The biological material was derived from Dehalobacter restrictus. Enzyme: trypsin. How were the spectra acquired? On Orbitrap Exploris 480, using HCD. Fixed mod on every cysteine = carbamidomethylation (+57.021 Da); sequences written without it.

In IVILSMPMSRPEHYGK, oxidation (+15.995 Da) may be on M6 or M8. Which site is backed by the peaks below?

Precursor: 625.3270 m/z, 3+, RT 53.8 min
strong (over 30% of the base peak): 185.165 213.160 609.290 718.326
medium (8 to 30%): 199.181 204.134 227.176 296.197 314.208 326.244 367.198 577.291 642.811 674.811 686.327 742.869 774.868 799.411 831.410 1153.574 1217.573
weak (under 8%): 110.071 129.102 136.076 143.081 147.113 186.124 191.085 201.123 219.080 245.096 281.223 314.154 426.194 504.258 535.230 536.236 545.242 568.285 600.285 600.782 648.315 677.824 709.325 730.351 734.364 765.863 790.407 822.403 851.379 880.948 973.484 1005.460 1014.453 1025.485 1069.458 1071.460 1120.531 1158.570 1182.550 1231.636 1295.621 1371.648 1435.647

y10²⁺ at 609.290 and y10 at 1217.573 will fit M8 but will not fit M6. Site = M8; peptide = IVILSMPM[Oxidation]SRPEHYGK.

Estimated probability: 99%
Fragment matches:
- 147.113: y1
- 204.134: y2
- 367.198: y3
- 504.258: y4
- 730.351: y6
- 973.484: y8
- 1217.573: y10
- 609.290: y10²⁺
- 674.811: y11²⁺
- 1435.647: y12
- 718.326: y12²⁺
- 774.868: y13²⁺
- 831.410: y14²⁺
- 880.948: y15²⁺
- 213.160: b2
- 326.244: b3
- 129.102: y1-H2O
- 186.124: y2-H2O
- 1153.574: y10-CH4SO
- 577.291: y10-CH4SO²⁺
- 600.285: y10-H2O²⁺
- 600.782: y10-NH3²⁺
- 642.811: y11-CH4SO²⁺
- 1371.648: y12-CH4SO
- 686.327: y12-CH4SO²⁺
- 709.325: y12-H2O²⁺
- 742.869: y13-CH4SO²⁺
- 765.863: y13-H2O²⁺
- 799.411: y14-CH4SO²⁺
- 822.403: y14-H2O²⁺
- 185.165: a2
- 191.085: int SM-CO
- 199.181: int IL-CO
- 201.123: int LS
- 219.080: int SM
- 227.176: int IL
- 245.096: int PM[Oxidation]
- 296.197: int ILS-H2O
- 314.208: int ILS
- 110.071: imm. H
- 136.076: imm. Y